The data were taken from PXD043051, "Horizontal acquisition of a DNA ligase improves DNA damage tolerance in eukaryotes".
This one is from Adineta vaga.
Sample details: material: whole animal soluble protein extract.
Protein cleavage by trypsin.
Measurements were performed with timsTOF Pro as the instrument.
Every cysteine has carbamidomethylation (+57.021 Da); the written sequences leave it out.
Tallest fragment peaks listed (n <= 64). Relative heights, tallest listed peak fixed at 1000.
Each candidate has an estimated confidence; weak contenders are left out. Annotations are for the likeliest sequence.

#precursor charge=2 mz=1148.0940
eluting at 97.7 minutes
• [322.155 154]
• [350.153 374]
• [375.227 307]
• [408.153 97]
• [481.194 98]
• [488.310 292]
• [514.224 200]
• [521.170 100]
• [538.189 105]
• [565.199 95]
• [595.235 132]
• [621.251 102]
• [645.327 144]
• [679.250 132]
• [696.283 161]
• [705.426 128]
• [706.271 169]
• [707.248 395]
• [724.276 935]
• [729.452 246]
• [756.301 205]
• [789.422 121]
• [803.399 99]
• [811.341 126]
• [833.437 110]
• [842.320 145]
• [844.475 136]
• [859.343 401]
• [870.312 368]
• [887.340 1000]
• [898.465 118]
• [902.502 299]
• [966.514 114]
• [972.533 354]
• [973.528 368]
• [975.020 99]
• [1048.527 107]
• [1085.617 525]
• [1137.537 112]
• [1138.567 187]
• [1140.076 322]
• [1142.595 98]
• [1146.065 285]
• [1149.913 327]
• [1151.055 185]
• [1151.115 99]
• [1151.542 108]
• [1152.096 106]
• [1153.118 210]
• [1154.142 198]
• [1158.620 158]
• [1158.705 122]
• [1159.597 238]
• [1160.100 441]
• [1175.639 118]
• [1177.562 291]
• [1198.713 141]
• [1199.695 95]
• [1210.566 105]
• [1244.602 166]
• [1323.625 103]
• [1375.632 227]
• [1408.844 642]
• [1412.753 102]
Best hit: not identified
Neutral mass: 2294.173 Da